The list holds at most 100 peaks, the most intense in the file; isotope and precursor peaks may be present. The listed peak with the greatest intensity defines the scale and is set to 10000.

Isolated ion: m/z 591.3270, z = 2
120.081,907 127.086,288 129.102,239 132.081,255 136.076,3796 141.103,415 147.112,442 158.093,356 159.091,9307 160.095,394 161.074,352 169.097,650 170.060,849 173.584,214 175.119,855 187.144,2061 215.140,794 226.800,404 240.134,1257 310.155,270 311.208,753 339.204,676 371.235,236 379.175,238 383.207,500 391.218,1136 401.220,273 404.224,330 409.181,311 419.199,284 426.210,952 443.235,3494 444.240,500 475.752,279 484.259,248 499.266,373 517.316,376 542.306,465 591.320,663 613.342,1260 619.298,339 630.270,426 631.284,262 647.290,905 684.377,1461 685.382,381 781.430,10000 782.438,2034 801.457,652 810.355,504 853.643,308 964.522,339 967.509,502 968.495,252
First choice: TLWPAAVPGGGR
Estimated confidence: 99%
Mods: none
Chemical formula: C54H84N16O14
Precursor mass error: +3.5 ppm
Matched intensity: 72%
Bond coverage: 7 of 11
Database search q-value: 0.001
Source protein: Thaumatin-like protein (OLEA9_A062898, A0A8S0SRQ4)
Position in protein: 33-44
Termini: one end was not made by the enzyme
Explained peaks:
* 175.119 = y1
* 443.235 = y5
* 542.306 = y6
* 613.342 = y7
* 684.377 = y8
* 781.430 = y9
* 391.218 = y9(2+)
* 967.509 = y10
* 484.259 = y10(2+)
* 215.140 = b2
* 401.220 = b3
* 158.093 = y1-NH3
* 426.210 = y5-NH3
* 475.752 = y10-NH3(2+)
* 383.207 = b3-H2O
* 187.144 = a2
* 141.103 = int(PA-CO)
* 169.097 = int(PA)
* 240.134 = int(PAA)
* 339.204 = int(PAAV)
* 159.091 = imm(W)
* 160.095 = imm(W) isotope
* 444.240 = y5 isotope
* 685.382 = y8 isotope
* 782.438 = y9 isotope

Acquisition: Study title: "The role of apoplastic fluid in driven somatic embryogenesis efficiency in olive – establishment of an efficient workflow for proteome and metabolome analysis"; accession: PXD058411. Biological source: Olea europaea subsp. europaea. Sample conditions: strain: cultivar Galega vulgar, embryogenic line; material: conditioned culture medium (secretome). Protein digestion was performed with trypsin. Measurements were performed with Orbitrap Exploris 240 as the instrument.